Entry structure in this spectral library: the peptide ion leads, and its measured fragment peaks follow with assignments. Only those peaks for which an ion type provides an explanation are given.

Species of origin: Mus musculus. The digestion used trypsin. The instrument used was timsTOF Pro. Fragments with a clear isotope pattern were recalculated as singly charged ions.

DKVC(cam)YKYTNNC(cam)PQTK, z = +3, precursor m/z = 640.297
226.119 6 b2-H2O
248.159 2 y2
325.187 3 b3-H2O
343.196 9 b3
423.167 2 int(VC(cam)Y)
473.268 15 y4
481.722 2 y8++
503.227 2 b4
521.233 5 b8-NH3++
529.753 2 b8++
563.257 4 y9++
615.261 11 int(C(cam)YKY)
633.301 8 y5
747.341 4 y6
844.363 2 y7-NH3
861.394 8 y7
962.431 11 y8
1125.478 4 y9
1416.654 11 y11
1559.673 5 y12-NH3
1576.687 40 y12
1658.733 10 y13-NH3
1675.760 36 y13
1803.842 18 y14
1918.872 100 precursor
Conf.: near certain, 99%

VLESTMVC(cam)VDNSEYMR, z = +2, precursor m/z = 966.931
306.158 3 y2
318.128 4 int(EST)
342.197 5 b3
411.219 2 b4-H2O
431.214 3 int(LEST)
469.219 4 y3
502.286 3 a5
512.268 13 b5-H2O
530.277 11 b5
598.266 3 y4
661.320 27 b6
685.292 10 y5
742.378 10 b7-H2O
799.341 13 y6
860.841 3 y14++
914.371 38 y7
920.419 2 b8
1013.435 18 y8
1173.469 61 y9
1272.537 24 y10
1403.584 7 y11
1504.633 5 y12
1816.777 2 y15-NH3
1932.857 100 precursor
Conf.: near certain, 99%